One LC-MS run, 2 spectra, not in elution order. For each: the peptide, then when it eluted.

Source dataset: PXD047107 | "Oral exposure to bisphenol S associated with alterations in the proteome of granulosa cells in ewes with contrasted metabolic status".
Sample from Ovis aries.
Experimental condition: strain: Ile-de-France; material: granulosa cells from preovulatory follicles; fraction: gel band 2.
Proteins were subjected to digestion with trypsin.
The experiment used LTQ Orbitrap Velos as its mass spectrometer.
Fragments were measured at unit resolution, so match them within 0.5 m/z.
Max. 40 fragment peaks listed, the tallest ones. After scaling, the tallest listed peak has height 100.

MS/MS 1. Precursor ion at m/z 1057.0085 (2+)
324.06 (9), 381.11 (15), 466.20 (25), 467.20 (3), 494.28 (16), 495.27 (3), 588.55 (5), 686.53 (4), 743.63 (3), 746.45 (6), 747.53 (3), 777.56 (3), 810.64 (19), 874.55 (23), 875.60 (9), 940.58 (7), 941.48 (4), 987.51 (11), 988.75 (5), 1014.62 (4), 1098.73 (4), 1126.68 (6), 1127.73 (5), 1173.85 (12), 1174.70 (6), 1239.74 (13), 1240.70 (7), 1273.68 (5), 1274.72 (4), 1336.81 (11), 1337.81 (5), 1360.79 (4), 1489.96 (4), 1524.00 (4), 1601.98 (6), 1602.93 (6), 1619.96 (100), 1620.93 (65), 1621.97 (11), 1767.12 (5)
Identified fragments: 588.55 y(5); 874.55 y(8); 987.51 y(9); 1173.85 y(10); 1336.81 y(11); 1619.96 y(14); 810.64 y(14)++; 324.06 b(2); 381.11 b(3); 494.28 b(4); 777.56 b(7); 940.58 b(8); 1126.68 b(9); 1239.74 b(10); 1767.12 b(15); 686.53 y(6)-NH3; 1601.98 y(14)-H2O; 1602.93 y(14)-NH3; 466.20 a(4); 1098.73 a(9); 495.27 b(4) M+1; 875.60 y(8) M+1; 941.48 b(8) M+1; 1127.73 b(9) M+1; 1174.70 y(10) M+1; 1240.70 b(10) M+1; 1337.81 y(11) M+1; 1620.93 y(14) M+1
Rank 1: YC(cam)GIPGEYWLGNDKISQL (0.99)
RT: 81.6 min

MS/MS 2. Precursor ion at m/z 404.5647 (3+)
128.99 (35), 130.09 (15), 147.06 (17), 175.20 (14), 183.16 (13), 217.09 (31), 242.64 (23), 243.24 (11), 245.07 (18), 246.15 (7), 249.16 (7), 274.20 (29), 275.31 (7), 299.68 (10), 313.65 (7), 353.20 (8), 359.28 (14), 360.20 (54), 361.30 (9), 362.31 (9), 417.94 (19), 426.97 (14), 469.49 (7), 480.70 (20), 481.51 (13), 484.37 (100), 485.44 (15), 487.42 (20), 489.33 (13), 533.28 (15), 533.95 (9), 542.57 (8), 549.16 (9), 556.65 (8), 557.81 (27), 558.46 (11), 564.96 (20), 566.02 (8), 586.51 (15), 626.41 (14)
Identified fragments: 147.06 y(1); 359.28 y(3); 487.42 y(4); 586.51 y(5); 362.31 y(6)++; 426.97 y(7)++; 484.37 y(8)++; 557.81 y(9)++; 245.07 b(2); 360.20 b(3); 489.33 b(4); 626.41 b(5); 313.65 b(5)++; 533.28 b(9)++; 128.99 y(1)-H2O; 469.49 y(4)-H2O; 217.09 a(2); 361.30 b(3) M+1
Rank 1: PFDEHVKLVK (0.99)
RT: 25.9 min